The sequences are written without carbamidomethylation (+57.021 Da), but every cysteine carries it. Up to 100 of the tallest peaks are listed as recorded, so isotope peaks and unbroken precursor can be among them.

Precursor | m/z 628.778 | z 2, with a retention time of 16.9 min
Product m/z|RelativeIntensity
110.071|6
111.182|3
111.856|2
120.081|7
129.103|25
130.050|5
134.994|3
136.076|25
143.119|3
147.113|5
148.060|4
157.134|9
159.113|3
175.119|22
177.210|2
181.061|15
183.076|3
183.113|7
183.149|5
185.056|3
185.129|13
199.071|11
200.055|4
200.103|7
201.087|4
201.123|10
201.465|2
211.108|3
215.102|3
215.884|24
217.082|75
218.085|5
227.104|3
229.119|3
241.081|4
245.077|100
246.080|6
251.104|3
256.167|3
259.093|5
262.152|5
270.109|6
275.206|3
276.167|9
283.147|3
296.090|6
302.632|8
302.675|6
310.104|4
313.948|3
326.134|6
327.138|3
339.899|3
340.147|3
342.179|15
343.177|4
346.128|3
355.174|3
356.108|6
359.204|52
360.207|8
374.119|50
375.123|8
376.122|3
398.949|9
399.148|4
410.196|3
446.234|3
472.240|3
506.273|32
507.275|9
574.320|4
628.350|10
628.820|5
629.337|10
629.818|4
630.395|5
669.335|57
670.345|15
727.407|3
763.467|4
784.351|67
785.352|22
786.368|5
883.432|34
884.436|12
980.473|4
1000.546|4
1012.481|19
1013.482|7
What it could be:
  DEEVDYFPSR - 0.99
Modified residues: none | Calculated monoisotopic mass: 1255.5357 Da | Explained intensity: 58% | Bonds covered: 7 of 9 | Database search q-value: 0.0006 | From protein: Catalase (LOC100826491, I1HA44) | Species: Brachypodium distachyon | Observed mass: 1255.541 Da
Matched peaks: b2 = 245.077; a2 = 217.082; y5 = 669.335; y3 = 359.204; b3 = 374.119; y7 = 883.432; y4 = 506.273; immonium Y = 136.076; y1 = 175.119; y8 = 1012.481; y3-NH3 = 342.179; y7 M+1 = 884.436; int. EV-CO = 201.123; y4 M+1 = 507.275; b3 M+1 = 375.123; y3 M+1 = 360.207; immonium F = 120.081; y8 M+1 = 1013.482; b2 M+1 = 246.080; b3-H2O = 356.108; y2 = 262.152; int. EE = 259.093; a2 M+1 = 218.085; int. EE-H2O = 241.081; a3 = 346.128; int. EV = 229.119; int. EV-H2O = 211.108; int. VD = 215.102

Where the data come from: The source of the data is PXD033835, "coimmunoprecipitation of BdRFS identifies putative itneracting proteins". The sample was sourced from Brachypodium distachyon. Experimental condition: material: leaf; health: healthy; extract: co-immunoprecipitation eluate, in-gel trypsin digest. The proteins were cleaved with trypsin. Fragment spectra were generated by HCD and measured on Q Exactive HF.